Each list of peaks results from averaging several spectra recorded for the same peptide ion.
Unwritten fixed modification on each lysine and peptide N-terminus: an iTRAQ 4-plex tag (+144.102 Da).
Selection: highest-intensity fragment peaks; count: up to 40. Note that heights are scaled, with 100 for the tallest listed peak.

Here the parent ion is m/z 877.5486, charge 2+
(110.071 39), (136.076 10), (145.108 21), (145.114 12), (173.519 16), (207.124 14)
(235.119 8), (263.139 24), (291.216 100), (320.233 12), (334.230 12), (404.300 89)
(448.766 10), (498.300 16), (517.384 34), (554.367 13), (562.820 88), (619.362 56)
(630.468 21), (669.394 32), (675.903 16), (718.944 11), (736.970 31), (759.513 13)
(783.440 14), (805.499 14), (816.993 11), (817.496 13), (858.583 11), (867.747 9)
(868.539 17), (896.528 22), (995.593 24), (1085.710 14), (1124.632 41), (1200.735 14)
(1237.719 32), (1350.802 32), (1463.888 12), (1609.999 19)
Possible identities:
- HKDNLVEIIIK [0.99]
Mods: only the fixed ones
Monoisotopic mass: 1753.0827 Da
Matched intensity: 81%
Bonds covered: 10 of 10
Assignments: y1 at 291.216, y2 at 404.300, b7++ at 562.820, b8++ at 619.362, b7 at 1124.632, Imm-H at 110.071, y3 at 517.384, b8 at 1237.719, b3 at 669.394, b9 at 1350.802, y10++ at 736.970, b6 at 995.593, b5 at 896.528, y4 at 630.468, intact tag at 145.108, prec-H2O++ at 868.539, b6++ at 498.300, b9++ at 675.903, y8 at 1085.710, y9 at 1200.735, b4 at 783.440, b2 at 554.367, y5 at 759.513, b10 at 1463.888, y6 at 858.583, b5++ at 448.766

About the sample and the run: Sample source (organism): Plasmodium falciparum. The spectra were recorded with HCD fragmentation.